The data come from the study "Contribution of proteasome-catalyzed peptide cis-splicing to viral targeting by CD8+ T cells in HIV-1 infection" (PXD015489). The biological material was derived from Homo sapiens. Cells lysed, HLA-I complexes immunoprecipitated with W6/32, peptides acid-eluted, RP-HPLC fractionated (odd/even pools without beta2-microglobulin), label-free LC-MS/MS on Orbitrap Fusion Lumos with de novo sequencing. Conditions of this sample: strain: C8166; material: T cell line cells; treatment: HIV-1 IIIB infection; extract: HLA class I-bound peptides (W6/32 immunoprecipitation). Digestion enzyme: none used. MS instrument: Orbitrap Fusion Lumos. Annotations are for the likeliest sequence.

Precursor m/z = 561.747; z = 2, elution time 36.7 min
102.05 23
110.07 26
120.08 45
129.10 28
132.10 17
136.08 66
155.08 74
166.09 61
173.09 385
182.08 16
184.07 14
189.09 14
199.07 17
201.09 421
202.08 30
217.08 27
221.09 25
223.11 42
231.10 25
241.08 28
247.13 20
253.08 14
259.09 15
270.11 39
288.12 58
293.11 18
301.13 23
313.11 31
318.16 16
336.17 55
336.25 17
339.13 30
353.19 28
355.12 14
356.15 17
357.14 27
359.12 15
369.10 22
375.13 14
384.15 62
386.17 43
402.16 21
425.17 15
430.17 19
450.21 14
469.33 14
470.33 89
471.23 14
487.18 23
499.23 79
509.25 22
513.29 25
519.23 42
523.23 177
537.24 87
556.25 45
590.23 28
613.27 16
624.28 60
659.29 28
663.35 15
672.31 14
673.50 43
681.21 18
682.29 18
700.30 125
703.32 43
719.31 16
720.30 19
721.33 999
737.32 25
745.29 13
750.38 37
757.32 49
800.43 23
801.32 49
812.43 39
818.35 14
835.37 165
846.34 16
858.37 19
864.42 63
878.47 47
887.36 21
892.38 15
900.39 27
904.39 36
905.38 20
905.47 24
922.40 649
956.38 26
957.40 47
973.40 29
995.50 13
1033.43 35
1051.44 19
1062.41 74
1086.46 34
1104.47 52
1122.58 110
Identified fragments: 102.05 is imm(E) | 110.07 is imm(H) | 120.08 is imm(F) | 136.08 is imm(Y) | 166.09 is y_1 | 173.09 is a_2 | 184.07 is internal SN-H2O | 189.09 is internal ES-CO | 199.07 is internal ES-H2O | 201.09 is b_2 | 202.08 is internal SN | 217.08 is internal ES | 221.09 is internal YG | 223.11 is y_2 | 270.11 is b_3-H2O | 288.12 is b_3 | 301.13 is internal HY | 318.16 is internal PTH-H2O | 336.17 is internal PTH | 384.15 is b_4-H2O | 386.17 is y_3 | 402.16 is b_4 | 450.21 is internal NPTH | 499.23 is internal PTHY | 523.23 is y_4 | 556.25 is internal PTHYG | 624.28 is y_5 | 703.32 is y_6-H2O | 719.31 is b_7-H2O | 721.33 is y_6 | 737.32 is b_7 | 818.35 is y_7-NH3 | 835.37 is y_7 | 900.39 is b_8 | 904.39 is y_8-H2O | 905.38 is y_8-NH3 | 922.40 is y_8 | 957.40 is b_9 | 1033.43 is y_9-H2O | 1051.44 is y_9
Peptide: AESNPTHYGF
Confidence in the match: 99%
Mods: none; Calculated mass: 1121.4778 Da; Intensity explained: 68%; Protein match: Peroxisome assembly protein 12 (PEX12, O00623); Position in protein: 45-54; Taxon: Homo sapiens; Neutral mass: 1121.479 Da; Residues the ladder does not order: none